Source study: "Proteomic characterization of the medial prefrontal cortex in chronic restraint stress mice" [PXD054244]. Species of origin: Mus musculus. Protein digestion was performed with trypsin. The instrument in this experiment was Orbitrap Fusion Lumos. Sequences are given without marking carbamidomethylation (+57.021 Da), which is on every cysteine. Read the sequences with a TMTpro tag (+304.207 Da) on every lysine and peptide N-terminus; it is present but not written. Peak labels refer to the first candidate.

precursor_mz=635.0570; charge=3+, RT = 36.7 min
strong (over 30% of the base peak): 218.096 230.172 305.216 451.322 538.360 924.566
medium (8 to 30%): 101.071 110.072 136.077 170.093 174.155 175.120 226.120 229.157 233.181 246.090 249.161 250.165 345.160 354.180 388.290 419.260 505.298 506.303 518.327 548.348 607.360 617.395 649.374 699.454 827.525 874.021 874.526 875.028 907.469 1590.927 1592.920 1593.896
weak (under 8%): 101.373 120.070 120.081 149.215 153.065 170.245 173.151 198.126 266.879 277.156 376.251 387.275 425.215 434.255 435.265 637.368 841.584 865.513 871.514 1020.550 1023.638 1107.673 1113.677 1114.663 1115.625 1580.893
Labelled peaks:
whole tag	305.216
b1	419.260
y1	451.322
b2	518.327
b3	649.374
b5	907.469
b6	1020.550
Peptide: NVMEELKK
Match probability: 98%
Modified residues: only the fixed ones | Bond coverage: 6 of 7 | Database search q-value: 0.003 | Protein: Ceramide transfer protein (Cert1, Q9EQG9) | Taxon: Mus musculus